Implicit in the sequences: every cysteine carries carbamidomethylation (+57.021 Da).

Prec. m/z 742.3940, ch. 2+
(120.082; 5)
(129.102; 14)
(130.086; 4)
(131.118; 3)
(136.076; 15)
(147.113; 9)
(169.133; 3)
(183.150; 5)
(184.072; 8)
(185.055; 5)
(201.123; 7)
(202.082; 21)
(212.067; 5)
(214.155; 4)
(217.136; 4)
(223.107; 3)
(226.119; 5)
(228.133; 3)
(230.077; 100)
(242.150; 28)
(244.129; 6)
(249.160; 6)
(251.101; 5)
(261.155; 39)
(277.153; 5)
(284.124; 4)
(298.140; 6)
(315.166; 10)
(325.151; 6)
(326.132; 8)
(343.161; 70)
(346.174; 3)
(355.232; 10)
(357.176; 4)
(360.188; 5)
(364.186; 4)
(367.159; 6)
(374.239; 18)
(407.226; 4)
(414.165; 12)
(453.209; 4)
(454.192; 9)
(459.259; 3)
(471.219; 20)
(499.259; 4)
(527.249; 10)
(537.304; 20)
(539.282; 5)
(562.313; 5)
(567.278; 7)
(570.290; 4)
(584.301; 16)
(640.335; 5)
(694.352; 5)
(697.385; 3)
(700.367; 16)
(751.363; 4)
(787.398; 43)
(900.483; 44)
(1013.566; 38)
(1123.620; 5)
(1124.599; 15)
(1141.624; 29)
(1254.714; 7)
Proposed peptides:
* NDIQLLSYYINK (confidence 0.99)
Error: +1.1 ppm | Explained intensity: 88% | Bonds covered: 10 of 11 | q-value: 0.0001 | Source protein: Uncharacterized protein (PSYICH_LOCUS8518, A0A9P0GG61) | Protein's organism: Psylliodes chrysocephalus | Observed mass: 1482.773 Da
Annotated peaks: b2 230.077, b3 343.161, y7 900.483, y6 787.398, y2 261.155, y8 1013.566, y9 1141.624, IQ internal 242.150, a2 202.082, b4 471.219, y4 537.304, y3 374.239, y5 700.367, b5 584.301, y9-NH3 1124.599, Y immonium 136.076, y1-H2O 129.102, SYY internal 414.165, IQL internal 355.232, LSYY internal 527.249, a3 315.166, b4-NH3 454.192, y1 147.113, b3-NH3 326.132, LS internal 201.123, y10 1254.714, b5-NH3 567.278, YI-CO internal 249.160, y2-NH3 244.129, b3-H2O 325.151, YI internal 277.153, SY internal 251.101, y9-H2O 1123.620, y9-H2O²⁺ 562.313, b2-H2O 212.067, y1-NH3 130.086, IQ-CO internal 214.155, b4-H2O 453.209, LSY internal 364.186, DIQ internal 357.176, IN internal 228.133, SY-CO internal 223.107, b6 697.385, LSY-H2O internal 346.174

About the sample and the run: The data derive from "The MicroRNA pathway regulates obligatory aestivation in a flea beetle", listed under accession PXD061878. In terms of species, the sample is from Psylliodes chrysocephalus. Recorded for this sample: material: whole body, adult females (pool of 4). Enzymatic digestion was performed using trypsin. Instrument: Q Exactive; fragmentation: HCD.